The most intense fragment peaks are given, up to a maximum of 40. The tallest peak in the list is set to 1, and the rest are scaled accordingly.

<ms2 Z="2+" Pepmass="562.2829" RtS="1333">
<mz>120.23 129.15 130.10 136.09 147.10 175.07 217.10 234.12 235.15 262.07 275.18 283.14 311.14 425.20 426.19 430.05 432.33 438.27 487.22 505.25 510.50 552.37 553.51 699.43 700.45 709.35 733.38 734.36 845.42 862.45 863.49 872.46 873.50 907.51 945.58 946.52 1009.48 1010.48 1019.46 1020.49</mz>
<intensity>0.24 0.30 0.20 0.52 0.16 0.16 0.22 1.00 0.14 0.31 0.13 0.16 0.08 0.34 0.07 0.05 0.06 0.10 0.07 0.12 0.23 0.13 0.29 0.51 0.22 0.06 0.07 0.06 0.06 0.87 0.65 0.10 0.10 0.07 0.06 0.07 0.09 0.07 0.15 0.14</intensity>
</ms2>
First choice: NFYFNYKK, secure
PTMs: none | Calculated monoisotopic mass: 1122.5498 Da | Cleavages seen: 7 of 7 | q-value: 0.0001 | Species: Mus musculus | Precursor neutral mass: 1122.551 Da
Interpreted peaks:
120.23 immonium F
129.15 y(1)-H2O
136.09 immonium Y
147.10 y(1)
234.12 a(2)
262.07 b(2)
275.18 y(2)
425.20 b(3)
426.19 b(3) iso1
438.27 y(3)
505.25 y(7)++
552.37 y(4)
553.51 precursor-H2O++
699.43 y(5)
700.45 y(5) iso1
845.42 y(6)-NH3
862.45 y(6)
1009.48 y(7)
1010.48 y(7) iso1

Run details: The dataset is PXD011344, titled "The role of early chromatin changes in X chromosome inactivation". Sampled organism(s): Mus musculus. Experimental condition: strain: TX1072 female embryonic stem cell line or derived clone; material: embryonic stem cell nuclear extract; extract: anti-FLAG immunoprecipitation, on-bead digest. The digest was prepared with trypsin. The fragmentation method was HCD, and the measurements were made on Orbitrap Fusion. Fragments were measured at unit resolution, so match them within 0.5 m/z.